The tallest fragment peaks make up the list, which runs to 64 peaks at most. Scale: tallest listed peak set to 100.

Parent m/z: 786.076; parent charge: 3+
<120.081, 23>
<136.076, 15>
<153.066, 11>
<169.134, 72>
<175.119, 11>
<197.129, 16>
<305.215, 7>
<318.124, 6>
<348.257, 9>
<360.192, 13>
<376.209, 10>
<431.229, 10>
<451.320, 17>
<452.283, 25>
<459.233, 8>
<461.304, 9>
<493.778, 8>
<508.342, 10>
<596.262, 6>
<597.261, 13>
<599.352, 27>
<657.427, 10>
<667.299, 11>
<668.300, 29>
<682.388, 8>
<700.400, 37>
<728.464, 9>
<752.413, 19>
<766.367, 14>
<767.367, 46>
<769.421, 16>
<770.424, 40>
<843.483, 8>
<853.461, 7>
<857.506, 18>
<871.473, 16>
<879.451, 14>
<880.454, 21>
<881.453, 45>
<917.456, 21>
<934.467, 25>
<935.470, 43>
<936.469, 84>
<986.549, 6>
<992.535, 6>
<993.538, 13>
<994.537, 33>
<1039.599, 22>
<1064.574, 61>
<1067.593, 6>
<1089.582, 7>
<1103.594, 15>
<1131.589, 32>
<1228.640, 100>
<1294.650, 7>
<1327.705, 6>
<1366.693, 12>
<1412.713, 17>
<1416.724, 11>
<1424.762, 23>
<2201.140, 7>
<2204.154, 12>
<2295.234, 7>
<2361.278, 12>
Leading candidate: [TMTpro]-FFTSM[Oxidation]PVYAIIVANFC[Carbamidomethyl]R
Assignment confidence: 99%
Other candidates: -
Molecular formula: C104[13C]7H167N23[15N]2O27S2
Monoisotopic mass: 2355.2080 Da
Matched intensity: 20%
Bonds covered: 10 of 16
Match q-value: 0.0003
Order not fixed by the main ion series: S4-M5, P6-A9, N14-C16
Fragment ions:
700.400  b3
599.352  b2
934.467  b5
452.283  b1
120.081  imm(F)
769.421  b4-H2O
136.076  imm(Y)
879.451  y7
766.367  y6
175.119  y1
667.299  y5
682.388  b3-H2O
305.215  cleaved tag
318.124  y2-NH3
596.262  y4
992.535  y8

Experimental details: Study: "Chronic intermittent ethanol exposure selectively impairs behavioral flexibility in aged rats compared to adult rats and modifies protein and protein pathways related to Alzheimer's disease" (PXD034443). Sample from Rattus norvegicus. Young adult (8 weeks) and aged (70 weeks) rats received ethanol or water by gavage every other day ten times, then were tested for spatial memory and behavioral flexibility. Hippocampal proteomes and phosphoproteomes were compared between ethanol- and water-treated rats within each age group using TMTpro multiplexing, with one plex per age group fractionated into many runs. Sample conditions: material: hippocampus; time: aged (70 weeks old at start); tmt mix: ethanol gavage and water gavage rats; fraction: 7. Proteins were cut into peptides with trypsin. Instrument = Q Exactive HF.